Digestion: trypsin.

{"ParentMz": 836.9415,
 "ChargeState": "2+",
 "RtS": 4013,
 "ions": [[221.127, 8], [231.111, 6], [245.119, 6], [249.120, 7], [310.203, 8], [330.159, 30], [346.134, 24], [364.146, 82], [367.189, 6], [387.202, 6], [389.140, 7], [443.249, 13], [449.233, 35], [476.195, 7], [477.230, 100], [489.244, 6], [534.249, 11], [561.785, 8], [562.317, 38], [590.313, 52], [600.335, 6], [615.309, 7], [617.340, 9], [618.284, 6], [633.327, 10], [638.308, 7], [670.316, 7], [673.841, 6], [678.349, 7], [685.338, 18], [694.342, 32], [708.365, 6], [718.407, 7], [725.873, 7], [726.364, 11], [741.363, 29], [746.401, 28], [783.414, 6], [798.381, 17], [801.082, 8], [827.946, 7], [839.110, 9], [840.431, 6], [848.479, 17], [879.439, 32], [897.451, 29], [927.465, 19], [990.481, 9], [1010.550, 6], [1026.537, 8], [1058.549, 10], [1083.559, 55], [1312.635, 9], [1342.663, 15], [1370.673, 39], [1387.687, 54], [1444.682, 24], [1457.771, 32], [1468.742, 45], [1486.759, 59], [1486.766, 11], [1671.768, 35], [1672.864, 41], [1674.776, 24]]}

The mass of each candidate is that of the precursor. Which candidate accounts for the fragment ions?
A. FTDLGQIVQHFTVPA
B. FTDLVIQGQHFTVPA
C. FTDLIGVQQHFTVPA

C, FTDLIGVQQHFTVPA.

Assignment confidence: good, 90%
Marked peaks:
221.127 a2
231.111 b2-H2O
249.120 b2
346.134 b3-H2O
364.146 b3
443.249 int. TDLI
449.233 a4
477.230 b4
561.785 b10-NH3++
562.317 a5
590.313 b5
685.338 b12-H2O++
694.342 b12++
718.407 a7
746.401 b7
783.414 b14-H2O++
927.465 y8
1026.537 y9
1083.559 y10
1370.673 b12-NH3
1387.687 b12
1468.742 b13-H2O
1486.766 b13